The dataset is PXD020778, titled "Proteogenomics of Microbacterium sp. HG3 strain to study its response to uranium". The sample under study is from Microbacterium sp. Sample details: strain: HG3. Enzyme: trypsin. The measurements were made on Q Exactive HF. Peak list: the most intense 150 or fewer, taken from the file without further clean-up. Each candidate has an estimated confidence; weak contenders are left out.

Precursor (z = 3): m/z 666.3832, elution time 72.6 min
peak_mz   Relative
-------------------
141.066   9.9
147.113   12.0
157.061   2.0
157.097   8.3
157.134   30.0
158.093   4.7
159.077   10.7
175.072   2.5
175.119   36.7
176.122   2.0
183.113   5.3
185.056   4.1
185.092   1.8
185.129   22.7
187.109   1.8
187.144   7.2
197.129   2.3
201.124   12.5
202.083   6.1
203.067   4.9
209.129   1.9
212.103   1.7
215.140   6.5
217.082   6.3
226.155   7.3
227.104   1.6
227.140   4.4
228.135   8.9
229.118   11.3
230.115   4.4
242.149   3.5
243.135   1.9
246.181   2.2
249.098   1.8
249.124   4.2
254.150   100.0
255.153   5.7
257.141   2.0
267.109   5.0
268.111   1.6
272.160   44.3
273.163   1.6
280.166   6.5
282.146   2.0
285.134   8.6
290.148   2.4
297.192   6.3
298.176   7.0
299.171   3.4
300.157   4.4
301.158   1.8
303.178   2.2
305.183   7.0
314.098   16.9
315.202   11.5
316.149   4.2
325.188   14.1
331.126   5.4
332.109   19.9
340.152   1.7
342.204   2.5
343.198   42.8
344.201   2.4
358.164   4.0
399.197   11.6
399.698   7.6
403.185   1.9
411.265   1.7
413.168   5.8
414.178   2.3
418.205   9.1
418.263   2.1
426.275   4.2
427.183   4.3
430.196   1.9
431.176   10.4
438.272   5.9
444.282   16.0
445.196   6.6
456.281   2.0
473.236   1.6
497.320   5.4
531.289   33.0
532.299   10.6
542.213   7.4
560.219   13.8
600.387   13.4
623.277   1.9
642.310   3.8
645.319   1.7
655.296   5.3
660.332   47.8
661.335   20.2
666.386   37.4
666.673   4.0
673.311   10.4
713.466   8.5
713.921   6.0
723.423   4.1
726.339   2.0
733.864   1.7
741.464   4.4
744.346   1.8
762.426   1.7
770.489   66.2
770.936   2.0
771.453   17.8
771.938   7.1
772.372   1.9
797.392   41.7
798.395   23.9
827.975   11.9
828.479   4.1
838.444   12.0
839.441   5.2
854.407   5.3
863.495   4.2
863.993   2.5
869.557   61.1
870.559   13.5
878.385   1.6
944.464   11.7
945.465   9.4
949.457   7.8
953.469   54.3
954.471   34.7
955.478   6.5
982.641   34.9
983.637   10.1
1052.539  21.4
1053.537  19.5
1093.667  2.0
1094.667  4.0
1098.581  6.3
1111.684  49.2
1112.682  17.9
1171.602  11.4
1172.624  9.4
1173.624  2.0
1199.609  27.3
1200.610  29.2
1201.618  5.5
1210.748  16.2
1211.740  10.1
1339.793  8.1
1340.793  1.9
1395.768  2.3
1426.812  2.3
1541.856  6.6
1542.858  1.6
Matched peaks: 141.07 is b2-H2O+, 147.11 is y1+, 157.10 is internal VG, 157.13 is internal LA-CO, 159.08 is b2+, 175.07 is internal N(deam)S-CO, 183.11 is internal TV-H2O, 185.06 is internal N(deam)S-H2O, 185.13 is internal LA, 187.14 is internal TL-CO, 197.13 is internal TL-H2O, 201.12 is internal TV, 203.07 is internal N(deam)S, 215.14 is internal TL, 217.08 is internal SE, 229.12 is internal IN(deam), 243.14 is internal EI, 246.18 is y2+, 254.15 is b3-H2O+, 255.15 is b3-H2O+ isotope, 272.16 is b3+, 273.16 is b3+ isotope, 280.17 is internal PTV-H2O, 298.18 is internal PTV, 300.16 is internal AIN(deam), 301.16 is internal AIN(deam) isotope, 314.10 is internal N(deam)SE-H2O, 315.20 is a4+, 316.15 is internal IN(deam)S, 325.19 is b4-H2O+, 332.11 is internal N(deam)SE, 340.15 is internal EVE-H2O, 342.20 is internal VEI, 343.20 is b4+, 344.20 is b4+ isotope, 358.16 is internal EVE, 426.28 is y4-H2O+, 431.18 is internal N(deam)SEV, 438.27 is b5-H2O+, 444.28 is y4+, 445.20 is internal IN(deam)SE, 456.28 is b5+, 600.39 is y5+, 666.39 is prec+++, 713.47 is y6+, 713.92 is y13++, 762.43 is y14-H2O++, 770.49 is y7+, 827.98 is y15++, 828.48 is y15++ isotope, 863.50 is y16++, 863.99 is y16++ isotope, 869.56 is y8+, 870.56 is y8+ isotope, 982.64 is y9+, 983.64 is y9+ isotope, 1093.67 is y10-H2O+, 1094.67 is y10-NH3+, 1111.68 is y10+, 1112.68 is y10+ isotope, 1210.75 is y11+, 1339.79 is y12+, 1340.79 is y12+ isotope, 1426.81 is y13+, 1541.86 is y14+, 1542.86 is y14+ isotope
Possible peptides:
  GTLAIN(deam)SEVEIVGLRPTVK 99%
Mods: deamidation on N6
Formula: C88H153N23O29
Precursor error: +3.7 ppm
Share of listed intensity explained: 54%
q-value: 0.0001
Precursor neutral mass: 1996.128 Da
Residues whose order the peaks leave open: G1-T2, P16-T17